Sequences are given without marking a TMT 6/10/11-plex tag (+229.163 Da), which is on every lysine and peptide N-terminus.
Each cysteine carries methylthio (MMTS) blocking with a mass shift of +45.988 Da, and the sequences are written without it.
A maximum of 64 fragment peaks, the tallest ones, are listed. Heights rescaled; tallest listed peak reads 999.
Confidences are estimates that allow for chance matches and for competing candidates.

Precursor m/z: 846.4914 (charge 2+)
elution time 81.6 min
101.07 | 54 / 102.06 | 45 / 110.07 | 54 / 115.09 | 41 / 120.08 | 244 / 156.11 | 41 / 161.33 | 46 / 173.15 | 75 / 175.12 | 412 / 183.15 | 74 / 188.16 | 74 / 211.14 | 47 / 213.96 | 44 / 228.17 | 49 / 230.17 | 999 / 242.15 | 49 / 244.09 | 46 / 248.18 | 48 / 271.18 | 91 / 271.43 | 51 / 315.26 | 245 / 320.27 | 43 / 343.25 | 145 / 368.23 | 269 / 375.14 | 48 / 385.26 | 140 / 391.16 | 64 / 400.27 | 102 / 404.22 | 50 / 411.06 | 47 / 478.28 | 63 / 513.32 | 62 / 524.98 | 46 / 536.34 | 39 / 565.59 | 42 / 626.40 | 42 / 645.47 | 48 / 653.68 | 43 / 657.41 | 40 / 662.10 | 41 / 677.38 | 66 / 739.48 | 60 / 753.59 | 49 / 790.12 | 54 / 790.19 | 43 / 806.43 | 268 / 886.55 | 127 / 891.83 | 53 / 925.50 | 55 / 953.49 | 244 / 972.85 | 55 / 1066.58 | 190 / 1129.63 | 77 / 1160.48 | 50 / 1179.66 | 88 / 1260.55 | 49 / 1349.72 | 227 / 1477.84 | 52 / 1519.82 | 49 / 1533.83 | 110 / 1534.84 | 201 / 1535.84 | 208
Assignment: IGYNEFLLQPLR (0.99)
Modified residues: only the fixed ones
Molecular formula: C77[13C]4H127N18[15N]O20
Error: +4.3 ppm
Intensity explained: 69%
Bond coverage: 10 of 11
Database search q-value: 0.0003
Protein: Catechol O-methyltransferase (COMT, A0A5F9DRQ6)
Taxon: Oryctolagus cuniculus
Residues the ladder does not order: P10-L11
Fragment annotation: 101.07 is imm(Q), 102.06 is imm(E), 120.08 is imm(F), 175.12 is y(1), 183.15 is PL-CO internal, 211.14 is PL internal, 230.17 is tag ion, 242.15 is LQ internal, 244.09 is NE internal, 271.18 is y(2)-NH3, 315.26 is a(1), 343.25 is b(1), 368.23 is y(3)-NH3, 385.26 is y(3), 391.16 is NEF internal, 400.27 is b(2), 513.32 is y(4), 626.40 is y(5), 677.38 is b(4), 739.48 is y(6), 806.43 is b(5), 886.55 is y(7), 925.50 is a(6), 953.49 is b(6), 1066.58 is b(7), 1129.63 is y(9), 1179.66 is b(8), 1349.72 is y(11)

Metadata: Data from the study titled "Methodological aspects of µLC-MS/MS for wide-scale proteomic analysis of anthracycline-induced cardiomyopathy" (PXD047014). The sample derives from Oryctolagus cuniculus. Recorded for this sample: strain: New Zealand White; material: left ventricular myocardium; tmt channels: daunorubicin-treated and saline control, 3 animals each. enzyme=trypsin. Instrument: Q Exactive, HCD.